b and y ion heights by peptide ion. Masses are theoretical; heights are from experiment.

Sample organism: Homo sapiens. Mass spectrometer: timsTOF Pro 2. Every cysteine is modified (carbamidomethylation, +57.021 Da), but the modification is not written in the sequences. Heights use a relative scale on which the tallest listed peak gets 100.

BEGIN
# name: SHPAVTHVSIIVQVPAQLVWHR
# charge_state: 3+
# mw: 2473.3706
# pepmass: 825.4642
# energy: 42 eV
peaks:
(458.735 66) [b9^2], (492.257 27) [b5], (503.783 41) [y8^2], (571.819 53) [b11^2], (597.326 6) [y4]
(685.383 100) [b13^2], (734.917 43) [b14^2], (779.964 60) [y13^2], (829.432 35) [b8], (838.468 45) [y6]
(916.464 22) [b9], (1006.558 73) [y8], (1029.548 6) [b10], (1105.626 39) [y9], (1125.647 35) [y20^2]
(1233.685 25) [y10], (1241.700 28) [b12], (1445.838 24) [y12], (1558.922 25) [y13]
END

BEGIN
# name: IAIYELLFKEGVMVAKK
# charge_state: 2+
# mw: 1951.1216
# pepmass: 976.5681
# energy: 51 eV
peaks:
(590.318 46) [b5], (703.403 71) [b6], (816.487 29) [b7], (963.555 59) [b8], (989.581 45) [y9]
(1091.650 100) [b9], (1136.650 66) [y10], (1249.734 67) [y11], (1277.714 51) [b11], (1362.818 30) [y12]
END

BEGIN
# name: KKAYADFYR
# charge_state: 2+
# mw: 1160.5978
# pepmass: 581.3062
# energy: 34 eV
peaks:
(328.234 37) [b3], (338.182 50) [y2], (485.251 100) [y3], (491.298 46) [b4], (562.335 80) [b5]
(600.278 76) [y4], (671.315 93) [y5], (677.362 65) [b6], (824.430 54) [b7], (834.378 57) [y6]
(905.415 88) [y7], (987.493 74) [b8], (1033.510 66) [y8]
END

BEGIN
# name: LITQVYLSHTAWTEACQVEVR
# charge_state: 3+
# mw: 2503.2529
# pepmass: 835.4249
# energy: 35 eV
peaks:
(403.230 56) [y3], (502.298 65) [y4], (555.350 42) [b5], (630.357 22) [y5], (718.413 8) [b6]
(790.388 49) [y6], (831.497 50) [b7], (837.389 100) [y14^2], (893.931 32) [y15^2], (975.462 51) [y16^2]
(1024.997 88) [y17^2], (1091.515 42) [y9]
END

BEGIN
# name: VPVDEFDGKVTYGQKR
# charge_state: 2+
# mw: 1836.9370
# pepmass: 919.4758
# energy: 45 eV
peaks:
(411.224 100) [b4], (540.266 53) [b5], (687.335 87) [b6], (802.362 38) [b7], (859.383 29) [b8]
(1036.590 65) [y9], (1151.617 32) [y10], (1298.685 18) [y11], (1427.728 54) [y12], (1542.755 45) [y13]
END

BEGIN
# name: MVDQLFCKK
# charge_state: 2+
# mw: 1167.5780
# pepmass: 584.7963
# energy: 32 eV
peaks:
(275.208 49) [y2], (435.238 100) [y3], (474.202 54) [b4], (582.307 60) [y4], (695.391 65) [y5]
(823.449 59) [y6], (938.476 92) [y7], (1037.545 41) [y8]
END

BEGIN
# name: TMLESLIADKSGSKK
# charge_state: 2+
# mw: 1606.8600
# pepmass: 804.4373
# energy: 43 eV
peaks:
(346.180 37) [b3], (475.222 91) [b4], (562.254 34) [b5], (634.388 22) [y6], (675.338 60) [b6]
(749.415 100) [y7], (788.422 60) [b7], (820.452 83) [y8], (933.536 69) [y9], (974.486 22) [b9]
(1046.620 42) [y10], (1133.652 82) [y11], (1262.695 29) [y12], (1375.779 56) [y13]
END

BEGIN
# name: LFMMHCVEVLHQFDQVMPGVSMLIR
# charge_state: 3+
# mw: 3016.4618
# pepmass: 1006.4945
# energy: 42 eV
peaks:
(532.328 44) [y4], (660.300 31) [b5], (775.449 52) [y7], (836.893 68) [b13^2], (872.502 43) [y8]
(958.436 67) [b15^2], (1003.543 14) [y9], (1007.970 100) [b16^2], (1048.441 41) [b8], (1050.042 43) [y18^2]
(1073.491 47) [b17^2], (1099.577 50) [y19^2], (1230.670 25) [y11], (1248.121 48) [y21^2], (1492.765 16) [y13]
END

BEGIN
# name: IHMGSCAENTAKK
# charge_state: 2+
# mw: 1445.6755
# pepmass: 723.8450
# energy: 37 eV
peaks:
(251.150 66) [b2], (382.191 53) [b3], (439.212 29) [b4], (447.293 18) [y4], (526.244 42) [b5]
(561.336 29) [y5], (686.275 10) [b6], (690.378 34) [y6], (757.312 41) [b7], (761.415 36) [y7]
(886.355 26) [b8], (921.446 30) [y8], (1008.478 27) [y9], (1065.499 45) [y10], (1172.482 27) [b11]
(1196.540 100) [y11]
END

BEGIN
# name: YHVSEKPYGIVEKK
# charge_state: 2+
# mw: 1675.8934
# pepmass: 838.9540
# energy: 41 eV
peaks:
(301.130 68) [b2], (400.198 57) [b3], (503.319 100) [y4], (673.424 38) [y6], (744.367 78) [b6]
(841.420 44) [b7], (933.540 42) [y8], (1061.635 29) [y9], (1190.678 28) [y10], (1277.710 26) [y11]
END

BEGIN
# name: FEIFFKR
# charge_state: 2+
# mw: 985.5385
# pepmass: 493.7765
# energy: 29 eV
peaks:
(303.214 95) [y2], (450.282 100) [y3], (597.351 65) [y4], (710.435 78) [y5], (839.477 36) [y6]
END